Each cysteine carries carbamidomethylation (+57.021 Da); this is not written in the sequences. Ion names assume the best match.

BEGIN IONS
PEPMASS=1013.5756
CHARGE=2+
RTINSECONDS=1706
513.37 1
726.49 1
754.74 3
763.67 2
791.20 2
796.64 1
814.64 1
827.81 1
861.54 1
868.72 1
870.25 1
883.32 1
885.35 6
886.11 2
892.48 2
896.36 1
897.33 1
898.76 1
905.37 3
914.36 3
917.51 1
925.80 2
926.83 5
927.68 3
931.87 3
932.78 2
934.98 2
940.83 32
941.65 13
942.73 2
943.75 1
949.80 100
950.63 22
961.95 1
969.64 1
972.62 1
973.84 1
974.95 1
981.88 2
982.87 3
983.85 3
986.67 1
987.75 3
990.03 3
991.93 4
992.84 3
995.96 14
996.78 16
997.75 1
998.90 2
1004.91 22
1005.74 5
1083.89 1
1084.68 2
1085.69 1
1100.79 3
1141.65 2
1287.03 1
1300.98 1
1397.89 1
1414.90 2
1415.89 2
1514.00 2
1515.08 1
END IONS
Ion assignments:
  754.74 b14++
  905.37 b17++
  926.83 b8
  927.68 b8 iso1
  940.83 b18++
  996.78 y10-NH3 or b9-NH3
  1004.91 prec-H2O++
  1100.79 y11
Candidate: ENIRVNSISAGPIRTLSAK
ID confidence: 99%
Precursor error: +1.8 ppm
Explained intensity: 26%
Protein's organism: Bacillus subtilis
Observed mass: 2025.137 Da

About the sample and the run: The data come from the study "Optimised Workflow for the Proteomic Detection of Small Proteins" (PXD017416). The sample analysed here came from Bacillus subtilis subsp. subtilis str. 168. Cells sonicated; optional small-protein enrichment on 8.5 nm pore styrene-divinylbenzene resin; TCEP/iodoacetamide; digestion with trypsin, Lys-C or Arg-C (RapiGest in main experiment); C18 tips; nanoLC C18 20 cm; top20 CID on Orbitrap Elite or top10 HCD on Q Exactive. The sample: strain: 168 trp+; material: cells (intracellular proteins); extract: Lys-C digest; method: LTQ Orbitrap Elite, CID. Proteolytic enzyme: trypsin. Which fragmentation method? CID. MS2 resolution: low (0.5 m/z tolerance).